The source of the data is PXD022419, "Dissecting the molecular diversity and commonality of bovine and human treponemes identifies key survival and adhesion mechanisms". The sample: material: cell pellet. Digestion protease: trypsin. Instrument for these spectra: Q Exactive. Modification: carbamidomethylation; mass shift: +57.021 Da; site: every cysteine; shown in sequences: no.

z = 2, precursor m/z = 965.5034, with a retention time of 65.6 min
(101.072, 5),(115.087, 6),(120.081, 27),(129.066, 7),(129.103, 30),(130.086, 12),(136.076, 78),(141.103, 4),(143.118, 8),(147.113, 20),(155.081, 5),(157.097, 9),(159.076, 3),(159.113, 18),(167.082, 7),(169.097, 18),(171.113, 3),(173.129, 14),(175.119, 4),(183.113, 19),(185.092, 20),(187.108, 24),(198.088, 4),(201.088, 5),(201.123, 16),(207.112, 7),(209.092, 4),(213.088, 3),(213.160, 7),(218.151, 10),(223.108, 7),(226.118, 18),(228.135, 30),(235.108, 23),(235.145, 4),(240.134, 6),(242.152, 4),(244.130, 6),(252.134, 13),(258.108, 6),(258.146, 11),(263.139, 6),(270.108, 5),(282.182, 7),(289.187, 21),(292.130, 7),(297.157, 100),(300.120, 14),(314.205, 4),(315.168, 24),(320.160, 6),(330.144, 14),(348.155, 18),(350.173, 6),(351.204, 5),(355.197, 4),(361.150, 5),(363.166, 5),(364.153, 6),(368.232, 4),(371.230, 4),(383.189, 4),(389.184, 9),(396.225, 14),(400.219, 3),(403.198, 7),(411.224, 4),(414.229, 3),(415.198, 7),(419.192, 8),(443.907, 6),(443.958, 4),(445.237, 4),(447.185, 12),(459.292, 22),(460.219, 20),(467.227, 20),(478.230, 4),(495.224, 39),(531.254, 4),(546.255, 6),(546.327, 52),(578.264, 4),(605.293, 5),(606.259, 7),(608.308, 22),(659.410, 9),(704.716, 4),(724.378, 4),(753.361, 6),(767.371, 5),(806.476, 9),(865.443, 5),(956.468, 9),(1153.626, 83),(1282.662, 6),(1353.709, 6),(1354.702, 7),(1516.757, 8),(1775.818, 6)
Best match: GAVSVYAEPSYFISGIAAK
Estimated confidence: 99%
Formula: C90H136N20O27
Monoisotopic mass: 1928.9884 Da
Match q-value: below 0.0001
Precursor neutral mass: 1928.992 Da
Residues whose order the peaks leave open: G1-A2, P9-Y11, G15-I16
Peak assignments: y_1 (147.113); y_2 (218.151); y_3 (289.187); y_5 (459.292); y_6 (546.327); y_7 (659.410); y_8 (806.476); y_11 (1153.626); y_12 (1282.662); y_13 (1353.709); y_14 (1516.757); b_2 (129.066); b_3 (228.135); b_4 (315.168); b_5 (414.229); y_1-H2O (129.103); y_1-NH3 (130.086); y_2-NH3 (201.123); b_4-H2O (297.157); b_5-H2O (396.225); a_2 (101.072); int(AV-CO) (143.118); int(PS-CO) (157.097); int(VS-CO) (159.113); int(PS-H2O) (167.082); int(VS-H2O) (169.097); int(AV) (171.113); int(PS) (185.092); int(VS) (187.108); int(AE) (201.088); int(YA-CO) (207.112); int(YA) (235.108); int(VY-CO) (235.145); int(AVS-H2O) (240.134); int(GIA) (242.152); int(AVS) (258.146); int(VY) (263.139); int(PSY-H2O) (330.144); int(PSY) (348.155); int(SVY) (350.173); int(YAE) (364.153); int(ISGI) (371.230); int(PSYF) (495.224); int(PSYFI) (608.308); imm F (120.081); imm Y (136.076); y_13 iso1 (1354.702)